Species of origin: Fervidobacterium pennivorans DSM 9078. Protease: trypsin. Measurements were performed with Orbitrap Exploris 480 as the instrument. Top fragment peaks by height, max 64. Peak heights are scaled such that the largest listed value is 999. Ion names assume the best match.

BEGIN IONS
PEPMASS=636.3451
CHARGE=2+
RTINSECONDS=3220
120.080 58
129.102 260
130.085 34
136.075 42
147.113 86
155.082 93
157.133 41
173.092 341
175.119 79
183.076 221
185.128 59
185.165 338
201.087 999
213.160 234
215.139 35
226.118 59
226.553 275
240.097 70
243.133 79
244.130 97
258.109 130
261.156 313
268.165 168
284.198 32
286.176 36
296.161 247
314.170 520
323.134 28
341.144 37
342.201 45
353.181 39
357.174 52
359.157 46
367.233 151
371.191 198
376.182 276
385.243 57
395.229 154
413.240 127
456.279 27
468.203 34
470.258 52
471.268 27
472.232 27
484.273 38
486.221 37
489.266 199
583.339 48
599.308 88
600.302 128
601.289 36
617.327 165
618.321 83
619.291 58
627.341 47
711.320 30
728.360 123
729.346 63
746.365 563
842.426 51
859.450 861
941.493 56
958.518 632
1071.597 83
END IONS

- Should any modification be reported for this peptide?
  No, none to report.

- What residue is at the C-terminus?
  K = lysine.

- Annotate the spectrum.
    147.113 y1 +K
  261.156 y2 +N
  376.182 y3 +D
  489.266 y4 +I
  617.327 y5 +Q
  746.365 y6 +E
  859.450 y7 +I
  958.518 y8 +V
  1071.597 y9 +I
  201.087 b2 +EA
  314.170 b3 +I
  413.240 b4 +V
  129.102 y1-18
  130.085 y1-17
  244.130 y2-17
  359.157 y3-17
  599.308 y5-18
  600.302 y5-17
  728.360 y6-18
  729.346 y6-17
  842.426 y7-17
  941.493 y8-17
  183.076 b2-18
  296.161 b3-18
  395.229 b4-18
  173.092 a2
  286.176 a3
  385.243 a4
  627.341 prec-18^2
  157.133 int AI-28
  185.128 int AI
  185.165 int IV-28
  213.160 int IV
  215.139 int IE-28
  240.097 int EQ-18
  243.133 int IE
  258.109 int EQ
  284.198 int AIV
  342.201 int VIE
  353.181 int IEQ-18
  357.174 int QID
  371.191 int IEQ
  470.258 int VIEQ
  484.273 int IEQI
  486.221 int EQID

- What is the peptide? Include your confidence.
  1. EAIVIEQIDNK 99%

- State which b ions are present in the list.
  b2, b3 and b4.

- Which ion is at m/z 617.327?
  The peak at m/z 617.327 is the ion y5, which here means the last 5 residues (QIDNK), charge 1+.